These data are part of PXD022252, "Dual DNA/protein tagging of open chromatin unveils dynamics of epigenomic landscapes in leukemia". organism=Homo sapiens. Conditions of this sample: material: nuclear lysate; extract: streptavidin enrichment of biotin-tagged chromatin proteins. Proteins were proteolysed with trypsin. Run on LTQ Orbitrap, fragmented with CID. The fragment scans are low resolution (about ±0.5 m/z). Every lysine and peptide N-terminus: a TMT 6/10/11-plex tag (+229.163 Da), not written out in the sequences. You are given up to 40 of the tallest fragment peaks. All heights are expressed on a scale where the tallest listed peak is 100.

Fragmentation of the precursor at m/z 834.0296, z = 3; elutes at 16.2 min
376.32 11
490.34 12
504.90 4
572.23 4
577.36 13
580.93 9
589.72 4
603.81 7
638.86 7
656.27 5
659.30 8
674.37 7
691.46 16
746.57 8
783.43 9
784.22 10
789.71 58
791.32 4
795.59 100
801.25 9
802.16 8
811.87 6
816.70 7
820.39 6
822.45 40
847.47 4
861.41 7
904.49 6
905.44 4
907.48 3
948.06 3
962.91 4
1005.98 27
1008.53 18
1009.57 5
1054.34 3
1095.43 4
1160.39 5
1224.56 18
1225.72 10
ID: TDNVSDFSESS[Phospho]DSENSNK [likely]; or TDNVSDFSES[Phospho]SDSENSNK [unlikely]; or TDNVSDFSESSDS[Phospho]ENSNK [unlikely]
Same sequence; the site is what is uncertain.
Species: Homo sapiens; Neutral mass: 2499.067 Da
Peak identities, assuming the first: y1 +K 376.32 | y2 +N 490.34 | y3 +S 577.36 | y4 +N 691.46 | y6 +SE 907.48 | y9++ +SS[Phospho]D 638.86 | b4 659.30 | b6 +SD 861.41 | b7 +F 1008.53 | b8 +S 1095.43 | b9 +E 1224.56 | b10++ +S 656.27 | b16++ 1005.98 | y4-NH3 674.37 | y9-H3PO4++ 589.72 | b9-H2O++ 603.81 | y11++ or b5 746.57 | b7 M+1 1009.57 | b9 M+1 1225.72